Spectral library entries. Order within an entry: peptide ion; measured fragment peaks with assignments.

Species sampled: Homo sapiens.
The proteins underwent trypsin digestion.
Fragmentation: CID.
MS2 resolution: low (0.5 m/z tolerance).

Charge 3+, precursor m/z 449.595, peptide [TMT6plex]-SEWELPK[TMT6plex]
875.47  6.9 b5+i
874.37  15.6 b5
873.51  1.1
762.38  12.2 b4+i
761.29  34.0 b4
638.31  1.3
632.18  1.2
616.74  1.2
607.91  1.4
586.38  2.7 y3
569.57  1.2
486.34  2.9 b6²⁺
474.29  22.1 y2+i
473.30  79.9 y2
472.48  5.0
463.54  1.9
443.60  1.7
440.52  12.6
439.05  1.9
437.85  100.0 b5²⁺
436.87  2.5
435.75  2.5
432.33  1.4
431.27  1.8
429.57  2.6
428.61  2.9 b5-H2O²⁺
425.28  3.1
423.83  1.6
409.75  1.1
400.18  2.7
381.31  9.6 b4²⁺
377.31  3.8 y1+i
376.28  14.7 y1
361.07  1.3
316.68  2.0 b3²⁺
294.39  2.5
293.69  10.7 y3²⁺
260.08  1.1
237.30  66.4 y2²⁺
236.48  1.3
Assignment confidence: confident, 98%

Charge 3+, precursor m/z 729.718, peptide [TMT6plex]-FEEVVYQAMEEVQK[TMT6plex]
1327.71  4.3 b9+i
1326.76  8.3 b9
1196.69  6.2 b8+i
1195.64  11.7 b8
1125.73  6.0 b7+i
1124.56  11.3 b7
997.54  4.3 b6+i
996.54  10.1 b6
861.49  8.6 y5
842.64  100.0 b12²⁺
834.44  8.3
833.41  26.8 b5 or b12-H2O²⁺
828.54  6.5
827.03  12.9
793.15  82.5 b11²⁺
752.19  6.3
746.78  8.2
717.87  4.4
715.53  4.2
714.39  5.6 y4-H2O
688.05  14.7
663.99  25.9 b9²⁺
623.28  21.4
603.40  20.5 y3
598.46  74.1 b8²⁺
589.24  5.5 b8-H2O²⁺
562.84  7.8 b7²⁺
548.35  5.0
532.36  4.6 y7²⁺
508.33  5.3
507.31  11.5
505.24  15.4 y2+i
504.30  73.5 y2
498.89  7.5 b6²⁺
487.37  13.1 y2-NH3
486.32  6.1 y2-H2O
461.23  6.2
390.17  6.0
377.29  5.3
376.31  36.5 y1
Assignment confidence: confident, 99%

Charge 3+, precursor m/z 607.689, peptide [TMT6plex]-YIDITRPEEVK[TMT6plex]
834.04  38.6
832.44  83.4
830.44  22.7 y5
823.60  4.7
815.21  3.9
796.95  6.0
796.20  9.8
758.03  13.9
734.35  5.2 b4
732.36  5.5
723.20  4.0
715.10  13.8 y10²⁺
702.21  5.1
701.35  7.7
674.01  12.7 b9²⁺
658.29  6.4 y9²⁺
649.54  3.8
622.28  12.7 b3+i
621.27  48.3 b3
620.39  3.7
601.10  100.0 y8²⁺
598.83  9.3
597.23  3.4
595.70  9.9
593.32  4.8
592.44  6.8
591.33  10.2
587.43  6.3
586.24  8.3 y3-H2O
579.30  3.7
572.28  4.4
544.65  4.9
524.35  3.3
505.94  10.9
496.53  24.0 b6²⁺
475.30  11.1 y2
415.91  4.8 y5²⁺
393.32  7.2 b1
376.31  15.4 y1
230.19  6.7
Assignment confidence: confident, 99%